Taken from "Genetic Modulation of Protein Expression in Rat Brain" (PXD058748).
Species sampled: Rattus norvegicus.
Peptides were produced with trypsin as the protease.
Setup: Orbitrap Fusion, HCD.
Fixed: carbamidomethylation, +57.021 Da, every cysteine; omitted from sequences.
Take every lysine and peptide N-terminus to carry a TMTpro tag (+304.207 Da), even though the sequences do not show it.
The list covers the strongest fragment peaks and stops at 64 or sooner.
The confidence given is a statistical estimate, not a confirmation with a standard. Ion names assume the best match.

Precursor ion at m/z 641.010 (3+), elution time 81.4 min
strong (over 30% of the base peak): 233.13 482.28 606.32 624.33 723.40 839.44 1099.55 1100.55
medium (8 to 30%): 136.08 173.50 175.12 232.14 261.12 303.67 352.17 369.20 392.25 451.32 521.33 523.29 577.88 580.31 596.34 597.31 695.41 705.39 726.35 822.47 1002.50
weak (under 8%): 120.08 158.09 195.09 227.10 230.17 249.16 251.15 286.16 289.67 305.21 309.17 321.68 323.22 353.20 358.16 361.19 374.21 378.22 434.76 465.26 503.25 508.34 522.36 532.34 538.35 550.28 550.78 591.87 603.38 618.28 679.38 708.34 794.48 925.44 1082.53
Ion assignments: y1 +R 175.12, y2 +G 232.14, y3 +H 369.20, y4 +L 482.28, y5 +D 597.31, y6 +E 726.35, y7 +L 839.44, y8 +Y 1002.50, y9 +P 1099.55, y9^2 550.28, b1 +S 392.25, b2 +M 523.29, b3 +T 624.33, b4 +V 723.40, b5 +V 822.47, y1-NH3 158.09, y3-NH3 352.17, y4-NH3 465.26, y6-H2O 708.34, y9-NH3 1082.53, b3-H2O 606.32, b4-H2O 705.39, a3 596.34, a4 695.41, a5 794.48, HG internal 195.09, PY-CO internal 233.13, LH internal 251.15, PY internal 261.12, LED internal 358.16, PYL internal 374.21, PYLE internal 503.25, PYLED internal 618.28, Y immonium 136.08, whole tag 305.21, y9^2 isotope 550.78, y9 isotope 1100.55
Rank 1: SMTVVPYLEDLHGR
Posterior probability: 99%
Modifications: only the fixed ones
Elemental formula: C79[13C]7H138N20[15N]2O25S
Monoisotopic mass: 1920.0100 Da
Bonds covered: 13 of 13
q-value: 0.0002
From protein: Serine/threonine-protein kinase STK11 (Stk11, D4AE59)
Residues: 334-347
Protein's organism: Rattus norvegicus
Observed mass: 1920.008 Da
Order not fixed by the main ion series: none